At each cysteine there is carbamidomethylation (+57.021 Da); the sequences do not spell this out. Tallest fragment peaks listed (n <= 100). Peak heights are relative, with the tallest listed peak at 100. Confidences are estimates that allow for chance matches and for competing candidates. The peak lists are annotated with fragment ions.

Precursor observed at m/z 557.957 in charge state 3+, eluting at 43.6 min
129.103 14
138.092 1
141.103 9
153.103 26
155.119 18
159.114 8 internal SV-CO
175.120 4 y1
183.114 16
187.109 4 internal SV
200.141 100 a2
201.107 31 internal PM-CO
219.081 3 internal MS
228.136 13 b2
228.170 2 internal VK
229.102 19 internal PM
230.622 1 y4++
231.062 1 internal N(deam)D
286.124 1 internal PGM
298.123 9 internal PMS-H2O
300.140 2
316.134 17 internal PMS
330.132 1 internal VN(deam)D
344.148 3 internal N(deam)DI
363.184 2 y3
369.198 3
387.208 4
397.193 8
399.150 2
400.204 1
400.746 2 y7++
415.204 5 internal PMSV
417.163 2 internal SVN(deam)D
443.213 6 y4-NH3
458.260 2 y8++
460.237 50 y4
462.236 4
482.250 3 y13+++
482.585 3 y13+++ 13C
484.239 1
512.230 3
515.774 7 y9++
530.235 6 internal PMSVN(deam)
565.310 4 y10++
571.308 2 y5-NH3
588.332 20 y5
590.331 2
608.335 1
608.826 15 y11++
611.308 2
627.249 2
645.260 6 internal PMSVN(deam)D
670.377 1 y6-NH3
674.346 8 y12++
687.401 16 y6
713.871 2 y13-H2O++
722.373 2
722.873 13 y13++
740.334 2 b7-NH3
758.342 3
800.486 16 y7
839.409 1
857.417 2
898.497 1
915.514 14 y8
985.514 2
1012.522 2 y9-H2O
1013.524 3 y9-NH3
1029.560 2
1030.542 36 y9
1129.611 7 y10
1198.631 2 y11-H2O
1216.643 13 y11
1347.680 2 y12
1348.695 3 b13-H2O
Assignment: NIPMSVN(deam)DIVKPGMR
Assignment confidence: confident
Modifications: deamidation on N7
Formula: C71H122N20O22S2
Bonds covered: 12 of 14
Source protein: DnaJ homolog subfamily B member 4 (DNAJB4, Q9UDY4)
Protein positions: 276-290
Species: Homo sapiens

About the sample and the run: The sample was sourced from Homo sapiens. Enzyme: trypsin. Frag. method: HCD.